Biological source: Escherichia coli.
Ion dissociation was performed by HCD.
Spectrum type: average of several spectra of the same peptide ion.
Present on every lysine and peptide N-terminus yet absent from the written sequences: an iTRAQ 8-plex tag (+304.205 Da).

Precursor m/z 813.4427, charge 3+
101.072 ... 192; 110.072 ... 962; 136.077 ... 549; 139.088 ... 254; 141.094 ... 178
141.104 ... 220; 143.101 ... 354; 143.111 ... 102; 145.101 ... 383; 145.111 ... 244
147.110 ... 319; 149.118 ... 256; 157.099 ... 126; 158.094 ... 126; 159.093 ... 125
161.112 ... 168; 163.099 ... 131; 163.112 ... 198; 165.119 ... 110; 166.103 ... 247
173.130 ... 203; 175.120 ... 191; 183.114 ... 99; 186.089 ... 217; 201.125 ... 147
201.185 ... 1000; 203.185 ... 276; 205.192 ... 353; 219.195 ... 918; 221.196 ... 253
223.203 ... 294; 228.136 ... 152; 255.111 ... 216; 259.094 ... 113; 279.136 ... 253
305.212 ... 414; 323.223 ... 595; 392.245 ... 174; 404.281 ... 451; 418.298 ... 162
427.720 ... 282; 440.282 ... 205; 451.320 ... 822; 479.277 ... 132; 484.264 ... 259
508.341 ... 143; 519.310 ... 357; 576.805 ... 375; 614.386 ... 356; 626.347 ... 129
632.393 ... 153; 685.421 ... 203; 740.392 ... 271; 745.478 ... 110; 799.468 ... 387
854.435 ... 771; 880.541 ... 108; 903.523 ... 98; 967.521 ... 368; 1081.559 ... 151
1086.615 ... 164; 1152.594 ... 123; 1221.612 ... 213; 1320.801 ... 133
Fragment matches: 136.077: immonium Y, 305.212: cleaved tag, 392.245: b1, 451.320: y1, 479.277: b2, 614.386: y2, 626.347: b3, 685.421: y3, 740.392: b4, 799.468: y4, 854.435: b5, 967.521: b6, 1081.559: b7, 1086.615: y7, 1152.594: b8, 1221.612: b9-H2O
Proposed sequence: SSFNNINASISSINAYK (0.99)
Mods: only the fixed ones | Formula: C93[13C]14H172N28[15N]2O34 | Matched intensity: 29% | Cleavages seen: 13 of 16 | Source protein: Outer membrane protein TolC (tolC, P02930) | Protein positions: 351-367 | Residues whose order the peaks leave open: S9-I10, S11-I13